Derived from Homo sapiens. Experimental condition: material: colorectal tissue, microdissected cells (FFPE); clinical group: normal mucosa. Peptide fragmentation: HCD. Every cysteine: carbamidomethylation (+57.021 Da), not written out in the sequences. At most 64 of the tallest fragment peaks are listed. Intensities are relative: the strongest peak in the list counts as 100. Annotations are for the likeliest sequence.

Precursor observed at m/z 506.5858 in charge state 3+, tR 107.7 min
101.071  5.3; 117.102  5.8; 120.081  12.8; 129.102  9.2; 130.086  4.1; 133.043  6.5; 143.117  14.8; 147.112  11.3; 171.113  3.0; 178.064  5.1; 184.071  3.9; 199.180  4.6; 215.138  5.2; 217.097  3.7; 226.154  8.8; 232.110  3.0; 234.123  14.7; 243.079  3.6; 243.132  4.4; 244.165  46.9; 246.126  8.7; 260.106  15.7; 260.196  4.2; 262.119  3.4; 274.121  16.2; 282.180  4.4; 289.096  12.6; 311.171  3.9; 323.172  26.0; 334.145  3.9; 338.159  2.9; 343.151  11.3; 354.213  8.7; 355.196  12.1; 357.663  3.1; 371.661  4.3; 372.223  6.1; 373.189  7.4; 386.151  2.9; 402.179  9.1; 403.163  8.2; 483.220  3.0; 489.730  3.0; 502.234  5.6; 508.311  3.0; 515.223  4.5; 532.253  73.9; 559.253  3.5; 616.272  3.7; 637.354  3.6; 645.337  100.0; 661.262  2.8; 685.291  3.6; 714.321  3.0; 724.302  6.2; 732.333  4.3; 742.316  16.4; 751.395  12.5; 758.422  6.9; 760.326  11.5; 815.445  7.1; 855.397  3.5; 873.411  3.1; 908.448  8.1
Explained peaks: 147.112 y1; 244.165 y2; 372.223 y3; 532.253 y4; 645.337 y5; 323.172 y5++; 758.422 y6; 815.445 y7; 260.106 b2; 373.189 b3; 502.234 b4; 559.253 b5; 616.272 b6; 760.326 b8; 873.411 b9; 129.102 y1-H2O; 130.086 y1-NH3; 226.154 y2-H2O; 354.213 y3-H2O; 355.196 y3-NH3; 515.223 y4-NH3; 685.291 b7-H2O; 742.316 b8-H2O; 855.397 b9-H2O; 232.110 a2; 732.333 a8; 143.117 internal GI-CO; 171.113 internal GI; 215.138 internal LE-CO; 243.132 internal LE; 246.126 internal CL-CO; 274.121 internal CL; 289.096 internal CQ; 386.151 internal CQP; 402.179 internal ICQ; 403.163 internal CLE; 101.071 immonium Q; 133.043 immonium C(cam)
Sequence: VCLEGGSGIICQPK, probability 0.99
Intensity explained: 78%; Organism: Homo sapiens; Residues the ladder does not order: V1-C2